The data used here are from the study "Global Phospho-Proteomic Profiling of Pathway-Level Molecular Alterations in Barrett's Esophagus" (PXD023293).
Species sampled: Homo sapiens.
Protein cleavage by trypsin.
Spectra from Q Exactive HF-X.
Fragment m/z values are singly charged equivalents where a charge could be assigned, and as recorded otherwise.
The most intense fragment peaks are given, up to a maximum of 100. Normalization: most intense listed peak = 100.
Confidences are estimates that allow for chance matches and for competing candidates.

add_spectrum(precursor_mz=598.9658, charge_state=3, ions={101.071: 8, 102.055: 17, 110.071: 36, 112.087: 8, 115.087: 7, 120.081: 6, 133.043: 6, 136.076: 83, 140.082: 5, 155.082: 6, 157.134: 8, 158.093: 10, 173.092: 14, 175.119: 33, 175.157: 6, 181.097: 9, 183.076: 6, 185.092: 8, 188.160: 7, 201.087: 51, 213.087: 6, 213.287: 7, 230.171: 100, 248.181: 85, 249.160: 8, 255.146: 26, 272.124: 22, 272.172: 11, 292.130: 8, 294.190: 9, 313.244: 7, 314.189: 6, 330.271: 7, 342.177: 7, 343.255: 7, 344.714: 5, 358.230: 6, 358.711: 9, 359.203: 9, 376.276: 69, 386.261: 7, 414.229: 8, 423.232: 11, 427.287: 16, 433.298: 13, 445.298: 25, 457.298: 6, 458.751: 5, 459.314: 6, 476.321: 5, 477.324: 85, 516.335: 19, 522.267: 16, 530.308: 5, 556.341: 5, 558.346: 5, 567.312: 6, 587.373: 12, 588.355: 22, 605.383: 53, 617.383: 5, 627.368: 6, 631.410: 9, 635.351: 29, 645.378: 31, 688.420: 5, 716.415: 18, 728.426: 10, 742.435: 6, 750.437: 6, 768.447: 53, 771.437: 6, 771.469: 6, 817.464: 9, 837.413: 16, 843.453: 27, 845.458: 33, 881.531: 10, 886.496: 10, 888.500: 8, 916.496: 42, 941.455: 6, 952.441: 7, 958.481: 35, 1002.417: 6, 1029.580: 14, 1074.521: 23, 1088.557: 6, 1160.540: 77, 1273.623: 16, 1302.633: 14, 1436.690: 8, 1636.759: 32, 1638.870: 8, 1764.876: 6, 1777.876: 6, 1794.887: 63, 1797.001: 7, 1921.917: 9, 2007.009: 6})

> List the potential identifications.
(tmt)-LNRDDDSDLYSPR
Reliability: 0.99
Other contenders: -

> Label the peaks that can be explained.
112.087 immonium R-NH3
136.076 immonium Y
158.093 y(1)-NH3
175.119 y(1)
230.171 cleaved tag
255.146 y(2)-NH3
272.172 y(2)
342.177 y(3)-NH3
343.255 b(1)
359.203 y(3)
457.298 b(2)
522.267 y(4)
635.351 y(5)
728.426 b(4)
837.413 y(7)
843.453 b(5)
941.455 b(6)-NH3
952.441 y(8)
958.481 b(6)
1160.540 b(8)
1273.623 b(9)
1436.690 b(10)
1794.887 prec

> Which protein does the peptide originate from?
Isoform 3 of Sorbin and SH3 domain-containing protein 1 (SORBS1, Q9BX66-3), residues 336 to 348 (shared; other genes: 3).

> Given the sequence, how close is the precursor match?
Calculated m/z: 598.9655; error: +0.5 ppm.

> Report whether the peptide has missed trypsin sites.
Cleavage did not occur after R3; the total is 1.

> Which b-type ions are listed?
b1, b2, b4, b5, b6, b8, b9 and b10.